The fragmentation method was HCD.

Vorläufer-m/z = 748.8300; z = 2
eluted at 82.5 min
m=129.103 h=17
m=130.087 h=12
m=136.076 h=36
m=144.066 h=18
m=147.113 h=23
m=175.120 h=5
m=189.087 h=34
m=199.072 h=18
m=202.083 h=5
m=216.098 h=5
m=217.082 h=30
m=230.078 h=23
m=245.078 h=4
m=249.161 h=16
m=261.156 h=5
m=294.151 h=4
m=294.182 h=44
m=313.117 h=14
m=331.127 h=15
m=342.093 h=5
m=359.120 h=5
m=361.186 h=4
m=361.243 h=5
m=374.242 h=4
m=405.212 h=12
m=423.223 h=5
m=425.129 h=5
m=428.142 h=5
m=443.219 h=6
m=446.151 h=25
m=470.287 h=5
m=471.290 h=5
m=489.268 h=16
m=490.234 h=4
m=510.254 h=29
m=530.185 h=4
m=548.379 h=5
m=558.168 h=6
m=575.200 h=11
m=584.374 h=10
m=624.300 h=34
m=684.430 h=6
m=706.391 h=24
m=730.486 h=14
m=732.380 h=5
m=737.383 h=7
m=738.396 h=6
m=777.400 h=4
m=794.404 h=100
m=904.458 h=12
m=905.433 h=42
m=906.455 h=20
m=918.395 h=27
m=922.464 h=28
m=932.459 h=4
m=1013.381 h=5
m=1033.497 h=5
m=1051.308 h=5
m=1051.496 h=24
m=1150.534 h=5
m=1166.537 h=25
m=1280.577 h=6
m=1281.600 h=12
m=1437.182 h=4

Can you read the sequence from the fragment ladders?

Taking the precursor at m/z 748.8300 with its charge of 2+, we get a neutral mass of 1495.645 Da.

Beginning at water plus a proton (19.018), read the y ions from the C-terminus:
y1 147.113: +128.095 = K
y2 294.182: +147.069 = F
y3 423.223: +129.041 = E
y4 510.254: +87.031 = S
y5 624.300: +114.046 = N
y6 737.383: +113.083 = L/I
y7 794.404: +57.021 = G
y8 922.464: +128.060 = Q
y10 1166.537: +244.073 = a gap consistent with D + E, or M(+15.99) + P
y11 1280.577: +114.040 = N
End of the y ladder to MH+: 216.08 = a gap consistent with D + T, or E + S

From a start of one proton (1.007), the b ions read from the N-terminal end:
b2 217.082: +216.075 = a gap consistent with D + T, or E + S
b3 331.127: +114.045 = N
b4 446.151: +115.024 = D
b5 575.200: +129.049 = E

Result: [216.075]NDEQGLNSEFK, incomplete where a mass is shown. Each L may be isoleucine.

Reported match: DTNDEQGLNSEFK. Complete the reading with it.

216.075 = DT (calculated 216.075)
Total: 1495.643 Da calculated, 1495.645 Da from the precursor.

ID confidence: secure
Fragment matches: 147.113 = y1; 294.182 = y2; 423.223 = y3; 510.254 = y4; 624.300 = y5; 737.383 = y6; 794.404 = y7; 922.464 = y8; 1166.537 = y10; 1280.577 = y11; 217.082 = b2; 331.127 = b3; 446.151 = b4; 575.200 = b5; 129.103 = y1-H2O; 130.087 = y1-NH3; 405.212 = y3-H2O; 904.458 = y8-H2O; 905.433 = y8-NH3; 1033.497 = y9-H2O; 199.072 = b2-H2O; 313.117 = b3-H2O; 428.142 = b4-H2O; 558.168 = b5-NH3; 189.087 = a2; 202.083 = NS internal; 216.098 = TN internal; 230.078 = ND internal; 245.078 = DE internal; 359.120 = NDE internal